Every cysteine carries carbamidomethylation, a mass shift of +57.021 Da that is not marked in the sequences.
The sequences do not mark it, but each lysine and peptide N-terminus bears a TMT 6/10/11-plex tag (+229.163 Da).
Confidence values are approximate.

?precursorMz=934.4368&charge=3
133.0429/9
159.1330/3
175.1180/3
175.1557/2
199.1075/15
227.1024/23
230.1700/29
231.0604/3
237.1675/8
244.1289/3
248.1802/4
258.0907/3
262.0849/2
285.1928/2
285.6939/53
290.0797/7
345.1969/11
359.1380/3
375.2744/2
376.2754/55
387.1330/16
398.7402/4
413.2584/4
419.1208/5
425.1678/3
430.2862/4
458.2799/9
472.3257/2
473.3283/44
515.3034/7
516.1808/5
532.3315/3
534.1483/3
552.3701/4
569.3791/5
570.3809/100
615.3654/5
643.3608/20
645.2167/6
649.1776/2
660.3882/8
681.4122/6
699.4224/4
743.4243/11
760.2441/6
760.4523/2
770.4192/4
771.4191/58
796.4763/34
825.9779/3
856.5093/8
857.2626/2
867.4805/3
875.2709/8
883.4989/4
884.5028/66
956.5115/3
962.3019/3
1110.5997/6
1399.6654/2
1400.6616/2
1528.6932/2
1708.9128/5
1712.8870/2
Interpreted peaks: 376.2754 (y1+ +K) | 473.3283 (y2+ +P) | 237.1675 (y2++) | 570.3809 (y3+ +P) | 285.6939 (y3++) | 699.4224 (y4+ +E) | 796.4763 (y5+ +P) | 398.7402 (y5++) | 956.5115 (y6+ +C) | 345.1969 (b1+ +D) | 458.2799 (b2+ +I) | 515.3034 (b3+ +G) | 643.3608 (b4+ +Q) | 771.4191 (b5+ +Q) | 884.5028 (b6+ +L) | 1110.5997 (b8+ +PE) | 1399.6654 (b10+ +CE) | 552.3701 (y3-H2O+) | 681.4122 (y4-H2O+) | 867.4805 (b6-NH3+) | 430.2862 (a2+) | 615.3654 (a4+) | 743.4243 (a5+) | 856.5093 (a6+) | 199.1075 (int PE-CO) | 227.1024 (int PE) | 231.0604 (int DD) | 258.0907 (int CP) | 262.0849 (int EC-CO) | 290.0797 (int EC) | 387.1330 (int PEC) | 419.1208 (int ECE) | 534.1483 (int CEED) | 645.2167 (int PECEE) | 760.2441 (int PECEED) | 133.0429 (imm C(cam)) | 230.1700 (tag ion) | 1400.6616 (b10+ 13C)
Peptide matches:
1. DIGQQLPECEEDDSCPEPPK [high]
Chemical formula: C111[13C]8H187N27[15N]2O44S2 | Precursor error: -1.8 ppm | Intensity explained: 88% | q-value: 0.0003 | Protein match: Haptoglobin (HP, Q2TBU0) | Protein positions: 73-92 | Organism: Bos taurus | Observed mass: 2800.289 Da | Residues the ladder does not order: P7-E8, C9-E10, E11-S14

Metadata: The sample derives from Bos taurus. Recorded for this sample: material: serum. Digestion protease: trypsin. Mass spectrometer: Q Exactive.